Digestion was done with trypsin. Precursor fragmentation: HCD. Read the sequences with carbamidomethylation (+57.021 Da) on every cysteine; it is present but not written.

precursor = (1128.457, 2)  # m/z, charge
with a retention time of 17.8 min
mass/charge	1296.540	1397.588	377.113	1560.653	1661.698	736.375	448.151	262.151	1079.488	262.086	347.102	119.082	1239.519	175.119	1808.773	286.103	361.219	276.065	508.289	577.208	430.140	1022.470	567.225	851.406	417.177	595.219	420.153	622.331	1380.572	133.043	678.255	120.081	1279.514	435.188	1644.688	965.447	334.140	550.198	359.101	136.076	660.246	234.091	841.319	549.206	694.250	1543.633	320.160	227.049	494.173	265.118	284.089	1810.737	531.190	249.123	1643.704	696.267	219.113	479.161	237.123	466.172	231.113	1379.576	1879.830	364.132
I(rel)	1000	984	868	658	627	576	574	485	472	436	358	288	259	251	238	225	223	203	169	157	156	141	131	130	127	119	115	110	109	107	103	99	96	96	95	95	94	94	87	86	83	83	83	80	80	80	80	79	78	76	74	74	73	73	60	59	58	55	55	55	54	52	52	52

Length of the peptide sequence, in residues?
Length: 20 residues.

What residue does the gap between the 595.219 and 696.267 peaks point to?
Difference 101.048, in line with threonine (T) (residue mass 101.048).

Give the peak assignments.
175.119 y1 +R, 262.151 y2 +S, 361.219 y3 +V, 508.289 y4 +F, 622.331 y5 +N, 736.375 y6 +N, 851.406 y7 +D, 965.447 y8 +N, 1022.470 y9 +G, 1079.488 y10 +G, 1239.519 y11 +C, 1296.540 y12 +G, 1397.588 y13 +T, 1560.653 y14 +Y, 1661.698 y15 +T, 1808.773 y16 +F, 262.086 b2 +TC, 377.113 b3 +D, 448.151 b4 +A, 595.219 b5 +F, 696.267 b6 +T, 1279.514 y12-NH3, 1379.576 y13-H2O, 1380.572 y13-NH3, 1543.633 y14-NH3, 1643.704 y15-H2O, 1644.688 y15-NH3, 359.101 b3-H2O, 430.140 b4-H2O, 577.208 b5-H2O, 678.255 b6-H2O, 841.319 b7-H2O, 234.091 a2, 420.153 a4, 567.225 a5, 219.113 internal-AF, 231.113 internal-FT-H2O, 237.123 internal-TY-CO, 249.123 internal-FT, 265.118 internal-TY, 276.065 internal-CD, 320.160 internal-AFT, 334.140 internal-DAF, 347.102 internal-CDA, 435.188 internal-DAFT, 494.173 internal-CDAF, 120.081 imm F, 133.043 imm C(cam), 136.076 imm Y

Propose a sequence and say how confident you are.
TCDAFTYTGCGGNDNNFVSR (secure)

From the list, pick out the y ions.
y1, y2, y3, y4, y5, y6, y7, y8, y9, y10, y11, y12, y13, y14, y15 and y16.

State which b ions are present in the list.
b2, b3, b4, b5 and b6.

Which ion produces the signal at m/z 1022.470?
The ion y9 gives the peak at m/z 1022.470; it corresponds to the last 9 residues (GNDNNFVSR), charge 1+.

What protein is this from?
Tissue factor pathway inhibitor 2 (TFPI2, P48307, Homo sapiens), residues 182 to 201.